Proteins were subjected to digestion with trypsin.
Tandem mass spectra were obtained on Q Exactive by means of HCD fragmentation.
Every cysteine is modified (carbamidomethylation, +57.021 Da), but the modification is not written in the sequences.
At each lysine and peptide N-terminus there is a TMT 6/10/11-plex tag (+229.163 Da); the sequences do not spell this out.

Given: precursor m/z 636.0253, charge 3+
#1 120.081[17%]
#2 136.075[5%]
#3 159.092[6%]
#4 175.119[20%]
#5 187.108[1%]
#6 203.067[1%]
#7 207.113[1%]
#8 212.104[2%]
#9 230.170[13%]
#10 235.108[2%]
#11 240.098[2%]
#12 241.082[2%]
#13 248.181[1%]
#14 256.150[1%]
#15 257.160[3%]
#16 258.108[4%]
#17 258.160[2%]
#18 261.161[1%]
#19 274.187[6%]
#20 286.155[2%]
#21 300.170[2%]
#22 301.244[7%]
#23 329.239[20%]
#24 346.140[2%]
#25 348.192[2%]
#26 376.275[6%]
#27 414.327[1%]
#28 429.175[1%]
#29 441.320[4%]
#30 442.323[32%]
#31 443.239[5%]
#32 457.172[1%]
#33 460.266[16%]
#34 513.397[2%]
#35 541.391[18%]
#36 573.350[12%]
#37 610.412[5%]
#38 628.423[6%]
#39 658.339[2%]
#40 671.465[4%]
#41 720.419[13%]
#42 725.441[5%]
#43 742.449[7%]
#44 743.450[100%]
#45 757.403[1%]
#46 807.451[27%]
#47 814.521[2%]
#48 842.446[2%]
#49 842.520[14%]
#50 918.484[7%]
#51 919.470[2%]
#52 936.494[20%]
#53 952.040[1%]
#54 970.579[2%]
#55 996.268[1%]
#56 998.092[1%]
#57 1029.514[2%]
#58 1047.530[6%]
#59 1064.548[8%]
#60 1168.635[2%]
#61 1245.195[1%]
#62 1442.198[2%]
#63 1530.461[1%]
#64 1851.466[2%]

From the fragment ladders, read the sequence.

The precursor is at m/z 636.0253, its charge is 3+, and its neutral mass is 1905.054 Da.

Here is the y series, read from the C-terminus and starting from water plus a proton (19.018):
y1 175.119: +156.101 = R
y2 274.187: +99.068 = V
y3 460.266: +186.079 = W
y4 573.350: +113.084 = L/I
y5 720.419: +147.069 = F
y6 807.451: +87.032 = S
y7 936.494: +129.043 = E
y8 1064.548: +128.054 = Q
From the last y ion up to MH+: 841.51 = a gap, not read here

b ions: N-terminus first, starting mass one proton (1.007):
b1 329.239: +328.232 = V with the terminal +229.16
b2 442.323: +113.084 = L/I
b3 541.391: +99.068 = V
b4 628.423: +87.032 = S
b5 743.450: +115.027 = D
b6 842.520: +99.070 = V
b7 970.579: +128.059 = Q

The matching sequence is VIVSDVQESFIWVR, which has a calculated mass of 1905.056 Da. These steps cannot tell L from I.

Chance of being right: 0.99
Annotated peaks:
mz,ion
175.119,y_1
274.187,y_2
460.266,y_3
573.350,y_4
720.419,y_5
807.451,y_6
936.494,y_7
1064.548,y_8
329.239,b_1
442.323,b_2
541.391,b_3
628.423,b_4
743.450,b_5
842.520,b_6
970.579,b_7
257.160,y_2-NH3
443.239,y_3-NH3
918.484,y_7-H2O
919.470,y_7-NH3
1047.530,y_8-NH3
610.412,b_4-H2O
725.441,b_5-H2O
1168.635,b_9-H2O
301.244,a_1
414.327,a_2
513.397,a_3
814.521,a_6
187.108,internal VS
203.067,internal SD
207.113,internal SF-CO
235.108,internal SF
240.098,internal QE-H2O
258.108,internal QE
258.160,internal WV-CO
261.161,internal FI
286.155,internal WV
300.170,internal IW
348.192,internal SFI
120.081,imm F
159.092,imm W
230.170,whole tag